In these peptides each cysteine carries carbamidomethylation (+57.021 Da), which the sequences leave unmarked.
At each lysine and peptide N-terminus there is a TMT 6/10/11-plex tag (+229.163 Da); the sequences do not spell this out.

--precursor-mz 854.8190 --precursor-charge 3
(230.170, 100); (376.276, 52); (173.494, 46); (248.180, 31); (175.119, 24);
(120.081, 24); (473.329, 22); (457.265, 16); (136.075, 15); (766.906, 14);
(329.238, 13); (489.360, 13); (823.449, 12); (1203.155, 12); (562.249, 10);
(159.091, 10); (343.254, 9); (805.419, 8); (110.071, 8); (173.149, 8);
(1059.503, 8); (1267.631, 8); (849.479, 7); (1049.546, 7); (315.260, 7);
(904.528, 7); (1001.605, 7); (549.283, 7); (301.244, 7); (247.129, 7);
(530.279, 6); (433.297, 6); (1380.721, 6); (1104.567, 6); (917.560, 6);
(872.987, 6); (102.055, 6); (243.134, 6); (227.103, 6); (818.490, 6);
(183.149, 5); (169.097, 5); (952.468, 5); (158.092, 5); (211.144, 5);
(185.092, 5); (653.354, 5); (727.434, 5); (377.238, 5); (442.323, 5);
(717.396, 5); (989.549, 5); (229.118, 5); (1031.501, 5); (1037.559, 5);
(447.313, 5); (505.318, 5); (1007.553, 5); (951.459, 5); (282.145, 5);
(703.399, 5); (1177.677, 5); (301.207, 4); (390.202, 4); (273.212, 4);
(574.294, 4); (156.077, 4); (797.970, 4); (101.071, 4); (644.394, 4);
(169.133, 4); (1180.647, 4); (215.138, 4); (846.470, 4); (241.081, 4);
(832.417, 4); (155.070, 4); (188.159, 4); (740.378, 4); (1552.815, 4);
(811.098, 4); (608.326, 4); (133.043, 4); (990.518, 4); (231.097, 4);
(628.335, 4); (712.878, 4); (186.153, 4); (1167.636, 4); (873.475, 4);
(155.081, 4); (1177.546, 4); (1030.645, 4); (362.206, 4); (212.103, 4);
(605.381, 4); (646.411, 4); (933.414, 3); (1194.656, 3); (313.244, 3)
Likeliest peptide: CGDLEEELKIVTNNLK
P(correct): 0.99
Other possibilities: -
Chemical formula: C103[13C]12H195N24[15N]3O35S
Monoisotopic mass: 2561.4343 Da
Mass error: +0.3 ppm
Share of listed intensity explained: 30%
Protein match: Tropomyosin 2 (TPM2, A0A8D0X948)
Residues: 265-280
Stretches of unproven order: G2-D3, L4-E6, E7-K9, T12-N14
Peak identities: immonium E (102.055), immonium C(cam) (133.043), cleaved tag (230.170), a1 (362.206), y1 (376.276), b1 (390.202), y2 (489.360), b3 (562.249), b9^2 (766.906), y5 (818.490), b10^2 (823.449), b11^2 (872.987), y6 (917.560), b6 (933.414), y7 (1030.645), b14^2 (1037.559)

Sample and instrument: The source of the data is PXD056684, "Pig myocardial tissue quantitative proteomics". The biological source of the sample is Sus scrofa domesticus. Conditions of this sample: strain: Large White; material: myocardial tissue. Proteins were cut into peptides with trypsin. MS/MS on Orbitrap Fusion, fragmentation by HCD.